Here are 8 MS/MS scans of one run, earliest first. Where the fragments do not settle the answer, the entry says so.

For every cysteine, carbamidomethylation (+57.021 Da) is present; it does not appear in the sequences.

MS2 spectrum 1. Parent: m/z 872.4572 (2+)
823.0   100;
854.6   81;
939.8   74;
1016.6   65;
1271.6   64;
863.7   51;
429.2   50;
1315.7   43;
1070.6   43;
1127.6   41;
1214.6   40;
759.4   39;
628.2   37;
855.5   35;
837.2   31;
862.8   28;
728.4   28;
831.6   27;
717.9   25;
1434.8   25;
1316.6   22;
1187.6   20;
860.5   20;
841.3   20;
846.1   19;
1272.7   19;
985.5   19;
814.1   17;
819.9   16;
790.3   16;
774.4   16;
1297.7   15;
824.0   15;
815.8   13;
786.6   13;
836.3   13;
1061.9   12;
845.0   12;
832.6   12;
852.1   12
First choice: VPLYGSGPTLMAQPAGGK, near certain
Bond coverage: 11 of 17; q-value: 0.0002; Measured neutral mass: 1742.900 Da
Assignments:
823.0   100 <y17++>;
854.6   81 <none>;
939.8   74 <none>;
1016.6   65 <none>;
1271.6   64 <y14>;
863.7   51 <parent-H2O++>;
429.2   50 <y5>;
1315.7   43 <b13>;
1070.6   43 <y11>;
1127.6   41 <y12>;
1214.6   40 <y13>;
759.4   39 <y8>;
628.2   37 <y7>;
855.5   35 <none>;
837.2   31 <none>;
862.8   28 <none>;
728.4   28 <none>;
831.6   27 <none>;
717.9   25 <y15++>;
1434.8   25 <y15>;
1316.6   22 <b13 isotope>;
1187.6   20 <b12>;
860.5   20 <none>;
841.3   20 <none>;
846.1   19 <none>;
1272.7   19 <y14 isotope>;
985.5   19 <b10>;
814.1   17 <y17-H2O++>;
819.9   16 <none>;
790.3   16 <none>;
774.4   16 <y16++>;
1297.7   15 <b13-H2O>;
824.0   15 <none>;
815.8   13 <none>;
786.6   13 <none>;
836.3   13 <none>;
1061.9   12 <none>;
845.0   12 <none>;
832.6   12 <none>;
852.1   12 <none>

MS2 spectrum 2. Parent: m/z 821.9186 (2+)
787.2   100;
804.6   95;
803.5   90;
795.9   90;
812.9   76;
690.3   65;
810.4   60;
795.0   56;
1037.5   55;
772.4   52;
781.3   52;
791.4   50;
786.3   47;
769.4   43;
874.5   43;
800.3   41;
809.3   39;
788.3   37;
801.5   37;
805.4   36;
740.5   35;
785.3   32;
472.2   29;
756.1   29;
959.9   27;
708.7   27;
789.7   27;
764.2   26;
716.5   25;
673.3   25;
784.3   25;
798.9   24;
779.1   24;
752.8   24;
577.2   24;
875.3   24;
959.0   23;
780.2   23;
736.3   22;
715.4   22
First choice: LISEYYSADDLVVR, very likely
Bond coverage: 4 of 13; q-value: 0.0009; Measured neutral mass: 1641.823 Da
Assignments:
787.2   100 <y7>;
804.6   95 <none>;
803.5   90 <none>;
795.9   90 <none>;
812.9   76 <parent-H2O++>;
690.3   65 <none>;
810.4   60 <none>;
795.0   56 <none>;
1037.5   55 <y9>;
772.4   52 <none>;
781.3   52 <none>;
791.4   50 <none>;
786.3   47 <none>;
769.4   43 <b6>;
874.5   43 <y8>;
800.3   41 <none>;
809.3   39 <none>;
788.3   37 <y7 isotope>;
801.5   37 <none>;
805.4   36 <none>;
740.5   35 <none>;
785.3   32 <none>;
472.2   29 <none>;
756.1   29 <none>;
959.9   27 <none>;
708.7   27 <none>;
789.7   27 <none>;
764.2   26 <none>;
716.5   25 <y6>;
673.3   25 <none>;
784.3   25 <none>;
798.9   24 <none>;
779.1   24 <none>;
752.8   24 <none>;
577.2   24 <none>;
875.3   24 <none>;
959.0   23 <none>;
780.2   23 <none>;
736.3   22 <none>;
715.4   22 <none>

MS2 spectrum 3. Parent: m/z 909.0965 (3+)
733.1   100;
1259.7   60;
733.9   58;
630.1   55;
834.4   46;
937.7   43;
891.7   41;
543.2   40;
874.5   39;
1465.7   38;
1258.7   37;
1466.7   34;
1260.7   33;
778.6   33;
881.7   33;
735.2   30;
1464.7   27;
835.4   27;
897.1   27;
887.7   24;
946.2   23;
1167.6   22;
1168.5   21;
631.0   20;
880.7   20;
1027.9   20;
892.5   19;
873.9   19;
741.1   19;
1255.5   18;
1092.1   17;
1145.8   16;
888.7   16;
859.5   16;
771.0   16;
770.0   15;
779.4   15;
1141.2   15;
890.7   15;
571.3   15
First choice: MSLLPNQQAADEELSTYYQPGVDR, toss-up
Measured neutral mass: 2724.268 Da
Assignments:
733.1   100 <none>;
1259.7   60 <none>;
733.9   58 <none>;
630.1   55 <none>;
834.4   46 <y7>;
937.7   43 <b17-H2O++>;
891.7   41 <none>;
543.2   40 <y5>;
874.5   39 <none>;
1465.7   38 <none>;
1258.7   37 <none>;
1466.7   34 <none>;
1260.7   33 <none>;
778.6   33 <y13++>;
881.7   33 <none>;
735.2   30 <none>;
1464.7   27 <none>;
835.4   27 <y7 isotope>;
897.1   27 <none>;
887.7   24 <none>;
946.2   23 <none>;
1167.6   22 <y10-H2O>;
1168.5   21 <none>;
631.0   20 <none>;
880.7   20 <none>;
1027.9   20 <b18++>;
892.5   19 <none>;
873.9   19 <none>;
741.1   19 <none>;
1255.5   18 <none>;
1092.1   17 <b19++>;
1145.8   16 <none>;
888.7   16 <none>;
859.5   16 <none>;
771.0   16 <b14++>;
770.0   15 <y13-H2O++>;
779.4   15 <none>;
1141.2   15 <y20++>;
890.7   15 <none>;
571.3   15 <none>

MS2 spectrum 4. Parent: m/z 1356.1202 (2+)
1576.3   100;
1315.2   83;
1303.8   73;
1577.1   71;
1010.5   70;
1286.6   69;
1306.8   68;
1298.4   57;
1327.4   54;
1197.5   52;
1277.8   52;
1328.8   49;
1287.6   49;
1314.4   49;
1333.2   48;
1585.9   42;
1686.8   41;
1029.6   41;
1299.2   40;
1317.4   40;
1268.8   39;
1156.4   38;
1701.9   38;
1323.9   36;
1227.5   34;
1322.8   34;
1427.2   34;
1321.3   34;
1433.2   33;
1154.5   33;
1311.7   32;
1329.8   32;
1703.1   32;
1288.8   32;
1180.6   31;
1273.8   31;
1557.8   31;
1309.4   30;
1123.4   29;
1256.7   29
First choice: VPGLEDDNGQEAAEYLSECLLSSSK, very likely
Bond coverage: 6 of 24; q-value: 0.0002; Measured neutral mass: 2710.226 Da
Assignments:
1576.3   100 <none>;
1315.2   83 <none>;
1303.8   73 <none>;
1577.1   71 <none>;
1010.5   70 <y9>;
1286.6   69 <y11>;
1306.8   68 <y24++>;
1298.4   57 <none>;
1327.4   54 <none>;
1197.5   52 <none>;
1277.8   52 <none>;
1328.8   49 <none>;
1287.6   49 <y11 isotope>;
1314.4   49 <none>;
1333.2   48 <none>;
1585.9   42 <none>;
1686.8   41 <y15>;
1029.6   41 <none>;
1299.2   40 <none>;
1317.4   40 <none>;
1268.8   39 <none>;
1156.4   38 <none>;
1701.9   38 <none>;
1323.9   36 <none>;
1227.5   34 <none>;
1322.8   34 <none>;
1427.2   34 <none>;
1321.3   34 <none>;
1433.2   33 <none>;
1154.5   33 <b11>;
1311.7   32 <none>;
1329.8   32 <none>;
1703.1   32 <none>;
1288.8   32 <none>;
1180.6   31 <none>;
1273.8   31 <none>;
1557.8   31 <y14>;
1309.4   30 <none>;
1123.4   29 <y10>;
1256.7   29 <none>

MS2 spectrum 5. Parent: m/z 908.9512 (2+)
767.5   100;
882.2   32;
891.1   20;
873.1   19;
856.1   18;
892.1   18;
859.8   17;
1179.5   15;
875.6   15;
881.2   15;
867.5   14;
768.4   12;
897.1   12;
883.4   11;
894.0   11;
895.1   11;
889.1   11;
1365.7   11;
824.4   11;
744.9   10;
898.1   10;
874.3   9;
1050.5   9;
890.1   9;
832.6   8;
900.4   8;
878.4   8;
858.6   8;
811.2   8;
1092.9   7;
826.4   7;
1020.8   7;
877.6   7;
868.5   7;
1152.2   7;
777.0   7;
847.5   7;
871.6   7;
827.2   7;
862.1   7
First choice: LGLPAWEDCLMAAIEK, very likely
Bond coverage: 4 of 15; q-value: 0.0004; Measured neutral mass: 1815.888 Da
Assignments:
767.5   100 <b7 or y13++>;
882.2   32 <b8>;
891.1   20 <none>;
873.1   19 <none>;
856.1   18 <none>;
892.1   18 <none>;
859.8   17 <none>;
1179.5   15 <y10>;
875.6   15 <none>;
881.2   15 <none>;
867.5   14 <none>;
768.4   12 <none>;
897.1   12 <none>;
883.4   11 <none>;
894.0   11 <none>;
895.1   11 <none>;
889.1   11 <none>;
1365.7   11 <y11>;
824.4   11 <none>;
744.9   10 <none>;
898.1   10 <none>;
874.3   9 <none>;
1050.5   9 <y9>;
890.1   9 <none>;
832.6   8 <none>;
900.4   8 <none>;
878.4   8 <none>;
858.6   8 <none>;
811.2   8 <none>;
1092.9   7 <none>;
826.4   7 <none>;
1020.8   7 <none>;
877.6   7 <none>;
868.5   7 <none>;
1152.2   7 <none>;
777.0   7 <none>;
847.5   7 <none>;
871.6   7 <none>;
827.2   7 <none>;
862.1   7 <none>

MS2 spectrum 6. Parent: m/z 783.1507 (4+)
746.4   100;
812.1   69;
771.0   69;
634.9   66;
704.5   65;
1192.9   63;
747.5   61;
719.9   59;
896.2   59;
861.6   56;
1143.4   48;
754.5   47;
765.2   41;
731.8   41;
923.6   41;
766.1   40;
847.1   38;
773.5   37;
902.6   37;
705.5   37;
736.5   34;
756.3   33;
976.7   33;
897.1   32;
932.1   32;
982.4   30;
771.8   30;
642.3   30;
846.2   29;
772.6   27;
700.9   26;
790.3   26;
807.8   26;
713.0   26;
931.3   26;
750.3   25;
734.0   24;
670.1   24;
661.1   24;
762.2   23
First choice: QFGCTPVEMESAAVALVAHTQGVPFLTIR, very likely
Bond coverage: 8 of 28; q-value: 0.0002; Measured neutral mass: 3128.574 Da
Assignments:
746.4   100 <y6>;
812.1   69 <y15++>;
771.0   69 <none>;
634.9   66 <none>;
704.5   65 <none>;
1192.9   63 <b23++>;
747.5   61 <y6 isotope>;
719.9   59 <none>;
896.2   59 <b17++>;
861.6   56 <y16++>;
1143.4   48 <b22++>;
754.5   47 <b14++>;
765.2   41 <none>;
731.8   41 <none>;
923.6   41 <none>;
766.1   40 <none>;
847.1   38 <none>;
773.5   37 <none>;
902.6   37 <y8>;
705.5   37 <none>;
736.5   34 <none>;
756.3   33 <none>;
976.7   33 <none>;
897.1   32 <none>;
932.1   32 <none>;
982.4   30 <none>;
771.8   30 <none>;
642.3   30 <none>;
846.2   29 <y24+++ or b16++>;
772.6   27 <none>;
700.9   26 <none>;
790.3   26 <b7>;
807.8   26 <none>;
713.0   26 <none>;
931.3   26 <b18++>;
750.3   25 <none>;
734.0   24 <none>;
670.1   24 <none>;
661.1   24 <none>;
762.2   23 <none>

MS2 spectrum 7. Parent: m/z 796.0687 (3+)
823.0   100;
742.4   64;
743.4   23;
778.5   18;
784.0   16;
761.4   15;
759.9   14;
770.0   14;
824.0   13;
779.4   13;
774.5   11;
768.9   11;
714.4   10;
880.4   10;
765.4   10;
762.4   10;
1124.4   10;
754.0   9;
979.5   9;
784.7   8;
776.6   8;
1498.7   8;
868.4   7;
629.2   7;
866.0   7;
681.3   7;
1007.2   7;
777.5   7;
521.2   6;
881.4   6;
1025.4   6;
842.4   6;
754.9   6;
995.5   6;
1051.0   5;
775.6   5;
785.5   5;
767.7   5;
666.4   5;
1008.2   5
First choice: WVDEVIPDAPWVVTEEFLNK, very likely
Bond coverage: 10 of 19; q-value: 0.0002; Measured neutral mass: 2385.184 Da
Assignments:
823.0   100 <y14++>;
742.4   64 <b6>;
743.4   23 <b6 isotope>;
778.5   18 <none>;
784.0   16 <none>;
761.4   15 <y6-H2O>;
759.9   14 <none>;
770.0   14 <none>;
824.0   13 <none>;
779.4   13 <y6>;
774.5   11 <y13++>;
768.9   11 <none>;
714.4   10 <a6>;
880.4   10 <y7>;
765.4   10 <y13-H2O++>;
762.4   10 <none>;
1124.4   10 <none>;
754.0   9 <b13++>;
979.5   9 <y8>;
784.7   8 <none>;
776.6   8 <none>;
1498.7   8 <none>;
868.4   7 <none>;
629.2   7 <b5>;
866.0   7 <none>;
681.3   7 <y11++>;
1007.2   7 <b17++>;
777.5   7 <none>;
521.2   6 <y4>;
881.4   6 <y7 isotope>;
1025.4   6 <b9>;
842.4   6 <none>;
754.9   6 <none>;
995.5   6 <none>;
1051.0   5 <y18++>;
775.6   5 <none>;
785.5   5 <none>;
767.7   5 <none>;
666.4   5 <none>;
1008.2   5 <none>

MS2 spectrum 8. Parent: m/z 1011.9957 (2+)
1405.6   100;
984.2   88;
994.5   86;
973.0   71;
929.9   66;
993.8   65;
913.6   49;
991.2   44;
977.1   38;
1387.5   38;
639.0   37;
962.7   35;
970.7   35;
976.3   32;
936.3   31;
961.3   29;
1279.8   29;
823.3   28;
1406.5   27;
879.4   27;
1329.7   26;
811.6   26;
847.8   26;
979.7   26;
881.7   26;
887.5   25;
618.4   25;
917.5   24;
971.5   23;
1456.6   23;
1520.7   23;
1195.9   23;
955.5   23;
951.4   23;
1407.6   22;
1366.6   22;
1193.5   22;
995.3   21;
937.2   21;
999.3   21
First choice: LFEIDPDGTVLALADM(ox)MR, toss-up; LFEIDPDGTVLALADMM(ox)R, toss-up
Measured neutral mass: 2021.977 Da
Assignments for the leading candidate:
1405.6   100 <y13>;
984.2   88 <none>;
994.5   86 <none>;
973.0   71 <none>;
929.9   66 <none>;
993.8   65 <none>;
913.6   49 <none>;
991.2   44 <none>;
977.1   38 <none>;
1387.5   38 <none>;
639.0   37 <y5>;
962.7   35 <none>;
970.7   35 <none>;
976.3   32 <none>;
936.3   31 <y8>;
961.3   29 <none>;
1279.8   29 <none>;
823.3   28 <y7>;
1406.5   27 <y13 isotope>;
879.4   27 <none>;
1329.7   26 <none>;
811.6   26 <none>;
847.8   26 <none>;
979.7   26 <none>;
881.7   26 <y16++>;
887.5   25 <b8>;
618.4   25 <b5>;
917.5   24 <none>;
971.5   23 <none>;
1456.6   23 <none>;
1520.7   23 <y14>;
1195.9   23 <none>;
955.5   23 <y17++>;
951.4   23 <none>;
1407.6   22 <none>;
1366.6   22 <b13-H2O>;
1193.5   22 <y11>;
995.3   21 <none>;
937.2   21 <y8 isotope>;
999.3   21 <none>

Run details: Protease: trypsin. These are CID spectra. Fragment m/z values are accurate only to about 0.5.